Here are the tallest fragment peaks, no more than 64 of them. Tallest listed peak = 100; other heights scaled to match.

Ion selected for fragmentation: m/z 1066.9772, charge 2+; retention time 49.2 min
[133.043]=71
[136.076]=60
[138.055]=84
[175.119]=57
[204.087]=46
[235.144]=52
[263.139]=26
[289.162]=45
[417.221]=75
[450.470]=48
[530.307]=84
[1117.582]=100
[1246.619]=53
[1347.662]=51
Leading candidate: VYC[+57.0215]DM[+15.9949]TTESGGWTVIQNR
Match confidence: 90%
Modifications: carbamidomethylation on C3 and oxidation on M5
Molecular formula: C89H137N25O32S2
Calculated mass: 2131.9303 Da
Precursor error: +4.5 ppm
Explained intensity: 79%
Bonds covered: 8 of 17
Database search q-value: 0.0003
Species: Equus caballus
Precursor neutral mass: 2131.940 Da
Residues whose order the peaks leave open: V1-Y2, C3-T6, S9-V14
Peak identities: 133.043 (immonium C(cam)), 136.076 (immonium Y), 175.119 (y(1)), 235.144 (a(2)), 263.139 (b(2)), 289.162 (y(2)), 417.221 (y(3)), 530.307 (y(4)), 1117.582 (y(10)), 1246.619 (y(11)), 1347.662 (y(12))

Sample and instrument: The sample originates from Equus caballus. Sample details: material: synovial fluid; extract: ProteoMiner depleted. Digestion protease: trypsin. Recorded on Q Exactive.